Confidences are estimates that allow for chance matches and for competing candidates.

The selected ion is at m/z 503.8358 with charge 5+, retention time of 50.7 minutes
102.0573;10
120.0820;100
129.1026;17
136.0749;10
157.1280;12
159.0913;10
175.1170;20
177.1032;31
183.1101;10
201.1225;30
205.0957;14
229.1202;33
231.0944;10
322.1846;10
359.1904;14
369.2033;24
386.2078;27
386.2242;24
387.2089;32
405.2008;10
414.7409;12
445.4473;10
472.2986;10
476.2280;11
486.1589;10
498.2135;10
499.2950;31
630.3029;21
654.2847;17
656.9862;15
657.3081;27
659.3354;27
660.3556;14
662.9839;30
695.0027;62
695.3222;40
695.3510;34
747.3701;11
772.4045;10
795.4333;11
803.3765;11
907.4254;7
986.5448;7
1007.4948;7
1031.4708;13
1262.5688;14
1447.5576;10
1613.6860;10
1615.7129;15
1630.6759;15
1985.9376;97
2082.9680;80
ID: LDGFPPGRPSPDNLNQIC[+57.0215]LPNR with a calcium ion in place of two protons (+37.947 Da) (unlocalised)
Est. probability: 40%
Alternative assignments: another sequence or form, 60%
Peak annotations: 175.12 -> y1+, 386.21 -> y3+, 499.30 -> y4+, 659.34 -> y5+, 772.40 -> y6+, 630.30 -> y16+++, 1985.94 -> y17+, 2082.97 -> y18+, 695.00 -> y18+++, 229.12 -> b2+, 1615.71 -> b15+, 907.43 -> y15-H2O++, 1007.49 -> b10-NH3+, 201.12 -> a2+, 177.10 -> internal GF-CO, 205.10 -> internal GF, 120.08 -> F immonium

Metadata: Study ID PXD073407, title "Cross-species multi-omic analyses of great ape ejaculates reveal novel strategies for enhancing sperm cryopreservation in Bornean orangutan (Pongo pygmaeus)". Organisms in this study: Pan troglodytes and Pongo pygmaeus. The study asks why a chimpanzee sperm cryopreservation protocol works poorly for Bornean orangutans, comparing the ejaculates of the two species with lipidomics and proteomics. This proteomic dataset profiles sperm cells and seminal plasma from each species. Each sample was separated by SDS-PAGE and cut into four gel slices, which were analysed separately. Sample conditions: material: seminal plasma. Cleaved with trypsin. Data were collected on Orbitrap Fusion.